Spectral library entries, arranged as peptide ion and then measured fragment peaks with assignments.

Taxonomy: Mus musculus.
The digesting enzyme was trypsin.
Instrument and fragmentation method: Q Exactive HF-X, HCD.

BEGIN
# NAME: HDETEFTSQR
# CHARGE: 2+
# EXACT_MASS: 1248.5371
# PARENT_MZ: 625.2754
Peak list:
110.072 ... 999 (immonium H)
120.081 ... 354 (immonium F)
129.103 ... 817
147.113 ... 409
173.092 ... 314
175.119 ... 506 (y1)
201.087 ... 442
215.869 ... 99
249.124 ... 122
253.093 ... 445 (b2)
258.143 ... 135
277.119 ... 129
303.214 ... 103
310.176 ... 87
316.150 ... 86
348.155 ... 102
364.127 ... 106 (b3-H2O)
383.202 ... 103
416.718 ... 377
431.227 ... 76
437.724 ... 58
438.226 ... 65
475.232 ... 79
516.323 ... 82
524.259 ... 82
525.271 ... 357
532.749 ... 106
582.761 ... 90
644.382 ... 160
737.349 ... 93
756.393 ... 64
767.367 ... 66 (y6)
773.429 ... 231
774.422 ... 89
817.370 ... 63
839.394 ... 87
868.412 ... 123 (y7)
873.439 ... 73
874.442 ... 237
875.449 ... 287
902.468 ... 213
973.528 ... 122
974.522 ... 196
997.458 ... 218 (y8)
1007.466 ... 81
1049.535 ... 240
1063.486 ... 38
1064.482 ... 136
1101.564 ... 49
1102.572 ... 143
1103.553 ... 80
1112.479 ... 297 (y9)
1206.532 ... 41
END
Match probability: 99%